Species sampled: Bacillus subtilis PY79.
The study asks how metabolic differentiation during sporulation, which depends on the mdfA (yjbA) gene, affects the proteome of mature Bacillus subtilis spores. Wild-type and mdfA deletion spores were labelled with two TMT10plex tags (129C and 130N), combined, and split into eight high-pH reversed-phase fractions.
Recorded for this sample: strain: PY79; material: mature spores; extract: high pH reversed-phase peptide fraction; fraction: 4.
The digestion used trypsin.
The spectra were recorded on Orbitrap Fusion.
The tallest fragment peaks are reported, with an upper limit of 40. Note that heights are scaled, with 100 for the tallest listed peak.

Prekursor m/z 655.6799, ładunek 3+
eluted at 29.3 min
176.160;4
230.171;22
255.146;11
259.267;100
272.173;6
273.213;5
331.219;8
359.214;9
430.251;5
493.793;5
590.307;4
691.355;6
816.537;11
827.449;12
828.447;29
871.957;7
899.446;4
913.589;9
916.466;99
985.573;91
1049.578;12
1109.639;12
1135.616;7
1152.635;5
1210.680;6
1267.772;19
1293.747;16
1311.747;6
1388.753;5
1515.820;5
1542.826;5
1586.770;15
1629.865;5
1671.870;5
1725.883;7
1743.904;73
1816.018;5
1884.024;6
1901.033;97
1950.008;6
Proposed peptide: (tmt)-EAM(ox)K(tmt)DPQTFGNPR, 99%
Modified residues: a TMT 6/10/11-plex tag on the N-terminus, oxidation on M3 and a TMT 6/10/11-plex tag on K4 | Theoretical neutral mass: 1964.0191 Da | Protein match: Choline dehydrogenase (gbsB, P71017) | Location: 368-380
Marked peaks:
176.160;4 = ?
230.171;22 = intact tag
255.146;11 = y2-NH3
259.267;100 = ?
272.173;6 = y2
273.213;5 = ?
331.219;8 = a1
359.214;9 = b1
430.251;5 = b2
493.793;5 = ?
590.307;4 = y5
691.355;6 = y6
816.537;11 = ?
827.449;12 = ?
828.447;29 = ?
871.957;7 = ?
899.446;4 = y8-NH3
913.589;9 = ?
916.466;99 = y8
985.573;91 = b5-CH4SO
1049.578;12 = b5
1109.639;12 = ?
1135.616;7 = ?
1152.635;5 = ?
1210.680;6 = b7-CH4SO
1267.772;19 = ?
1293.747;16 = ?
1311.747;6 = ?
1388.753;5 = y10
1515.820;5 = b10-CH4SO
1542.826;5 = y12-CH4SO
1586.770;15 = ?
1629.865;5 = b11-CH4SO
1671.870;5 = ?
1725.883;7 = ?
1743.904;73 = ?
1816.018;5 = ?
1884.024;6 = ?
1901.033;97 = ?
1950.008;6 = ?